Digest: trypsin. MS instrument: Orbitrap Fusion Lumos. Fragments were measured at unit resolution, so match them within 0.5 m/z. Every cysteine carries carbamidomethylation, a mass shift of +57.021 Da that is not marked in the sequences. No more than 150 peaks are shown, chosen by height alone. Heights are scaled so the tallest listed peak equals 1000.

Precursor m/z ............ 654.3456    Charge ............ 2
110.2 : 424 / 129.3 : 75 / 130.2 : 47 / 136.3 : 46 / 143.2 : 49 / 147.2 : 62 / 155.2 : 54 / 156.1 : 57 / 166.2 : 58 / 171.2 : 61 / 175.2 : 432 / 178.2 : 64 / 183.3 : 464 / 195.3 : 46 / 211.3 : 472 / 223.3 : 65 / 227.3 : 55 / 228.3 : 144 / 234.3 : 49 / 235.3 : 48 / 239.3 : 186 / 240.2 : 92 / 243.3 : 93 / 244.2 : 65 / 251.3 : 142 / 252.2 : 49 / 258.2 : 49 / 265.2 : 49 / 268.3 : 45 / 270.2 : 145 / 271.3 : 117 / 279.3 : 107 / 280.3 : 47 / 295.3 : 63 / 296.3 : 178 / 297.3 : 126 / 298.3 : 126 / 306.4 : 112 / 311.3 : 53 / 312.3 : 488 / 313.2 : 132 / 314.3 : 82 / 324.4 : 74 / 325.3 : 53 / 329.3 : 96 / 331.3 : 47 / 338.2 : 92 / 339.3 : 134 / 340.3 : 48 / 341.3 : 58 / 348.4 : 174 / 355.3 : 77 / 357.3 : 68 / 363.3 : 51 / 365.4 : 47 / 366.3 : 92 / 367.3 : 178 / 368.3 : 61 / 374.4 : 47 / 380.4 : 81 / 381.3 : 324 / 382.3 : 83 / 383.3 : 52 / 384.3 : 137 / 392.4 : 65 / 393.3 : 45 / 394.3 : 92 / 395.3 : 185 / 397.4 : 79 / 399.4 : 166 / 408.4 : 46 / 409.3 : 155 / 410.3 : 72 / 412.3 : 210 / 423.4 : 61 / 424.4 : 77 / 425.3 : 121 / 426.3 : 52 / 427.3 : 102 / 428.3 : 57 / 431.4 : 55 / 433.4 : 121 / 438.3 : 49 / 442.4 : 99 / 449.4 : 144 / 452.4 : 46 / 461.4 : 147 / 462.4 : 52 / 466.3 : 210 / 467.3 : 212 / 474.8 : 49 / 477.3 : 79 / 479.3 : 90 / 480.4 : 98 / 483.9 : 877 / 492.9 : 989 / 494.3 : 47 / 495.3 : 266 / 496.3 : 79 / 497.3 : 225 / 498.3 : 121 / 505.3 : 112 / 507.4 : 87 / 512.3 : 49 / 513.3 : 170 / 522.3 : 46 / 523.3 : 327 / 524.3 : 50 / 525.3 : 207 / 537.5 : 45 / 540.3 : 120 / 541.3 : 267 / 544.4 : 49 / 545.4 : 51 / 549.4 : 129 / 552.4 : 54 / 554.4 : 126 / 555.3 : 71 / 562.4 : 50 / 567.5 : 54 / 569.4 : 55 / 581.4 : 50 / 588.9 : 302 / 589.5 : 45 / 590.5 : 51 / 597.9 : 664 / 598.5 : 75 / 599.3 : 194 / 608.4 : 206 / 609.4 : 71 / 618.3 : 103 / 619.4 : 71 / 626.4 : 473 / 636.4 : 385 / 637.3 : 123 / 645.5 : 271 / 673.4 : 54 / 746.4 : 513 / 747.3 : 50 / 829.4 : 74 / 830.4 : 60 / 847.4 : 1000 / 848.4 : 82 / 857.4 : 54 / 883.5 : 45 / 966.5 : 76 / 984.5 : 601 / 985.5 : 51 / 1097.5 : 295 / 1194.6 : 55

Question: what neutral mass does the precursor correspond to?
With 1.00728 as the proton mass, (m/z − 1.00728) × 2 = 1306.677 Da.

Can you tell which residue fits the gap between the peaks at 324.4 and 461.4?
Subtraction gives 137.0, which matches the residue mass of histidine (H) (137.1).

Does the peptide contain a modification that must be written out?
No modifications to list.

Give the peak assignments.
- 110.2: Imm-H
- 175.2: y1
- 183.3: a2
- 211.3: b2
- 296.3: a3
- 312.3: y2
- 324.4: b3
- 433.4: a4
- 461.4: b4
- 462.4: b4 iso1
- 480.4: y4-H2O
- 492.9: y8 2+
- 544.4: b5-H2O
- 549.4: y9 2+
- 562.4: b5
- 581.4: y5-H2O
- 597.9: y10 2+
- 599.3: y5
- 645.5: precursor-H2O 2+
- 746.4: y6
- 747.3: y6 iso1
- 829.4: y7-H2O
- 847.4: y7
- 848.4: y7 iso1
- 966.5: y8-H2O
- 984.5: y8
- 985.5: y8 iso1
- 1097.5: y9
- 1194.6: y10

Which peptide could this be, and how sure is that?
IPIHTFTGEHR
Probability correct: 99%

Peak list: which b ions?
b2, b3, b4 and b5.

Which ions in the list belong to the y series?
y1, y2, y5, y6, y7, y8, y9 and y10.

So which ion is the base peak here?
The peak at m/z 847.4 is the ion y7, which here means the last 7 residues (TFTGEHR), charge 1+.